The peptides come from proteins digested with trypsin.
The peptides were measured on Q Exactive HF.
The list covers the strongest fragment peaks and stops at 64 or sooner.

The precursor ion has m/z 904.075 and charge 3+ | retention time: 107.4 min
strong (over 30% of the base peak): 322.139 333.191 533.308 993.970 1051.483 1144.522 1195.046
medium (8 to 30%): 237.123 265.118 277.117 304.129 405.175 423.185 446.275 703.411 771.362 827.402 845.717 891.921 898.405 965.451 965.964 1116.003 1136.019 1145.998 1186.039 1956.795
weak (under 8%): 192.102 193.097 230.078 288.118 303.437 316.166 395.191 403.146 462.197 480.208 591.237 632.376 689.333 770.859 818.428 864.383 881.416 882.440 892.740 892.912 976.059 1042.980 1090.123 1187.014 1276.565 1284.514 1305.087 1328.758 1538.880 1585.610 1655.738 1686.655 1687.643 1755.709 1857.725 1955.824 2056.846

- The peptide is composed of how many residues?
  23 residues in total.

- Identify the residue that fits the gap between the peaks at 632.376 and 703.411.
  The gap amounts to 71.035; the matching residue is alanine (A) at residue mass 71.037.

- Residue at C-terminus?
  K (lysine).

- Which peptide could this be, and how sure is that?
  TGYTGEDGFELYC[Carbamidomethyl]RNEDAVSLWK
Probability correct: 99%

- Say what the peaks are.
  y2 +WK (333.191); y3 +L (446.275); y4 +S (533.308); y5 +V (632.376); y6 +A (703.411); y7 +D (818.428); y11²⁺ (689.333); y12²⁺ +Y (770.859); y13²⁺ +L (827.402); y14²⁺ +E (891.921); y15²⁺ +F (965.451); y16²⁺ +G (993.970); y17²⁺ +D (1051.483); y18²⁺ +E (1116.003); y19²⁺ +G (1144.522); y20²⁺ +T (1195.046); y21²⁺ +Y (1276.565); y22²⁺ +G (1305.087); b3 +TGY (322.139); b4 +T (423.185); b5 +G (480.208); y2-NH3 (316.166); y17-NH3²⁺ (1042.980); y19-NH3²⁺ (1136.019); y20-H2O²⁺ (1186.039); b3-H2O (304.129); b4-H2O (405.175); b5-H2O (462.197); b6-H2O (591.237); a4 (395.191); parent-NH3³⁺ (898.405); YT-CO internal (237.123); YT internal (265.118); FE internal (277.117); TGE internal (288.118); TGED internal (403.146); y12²⁺ iso1 (771.362)

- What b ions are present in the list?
  b3, b4 and b5.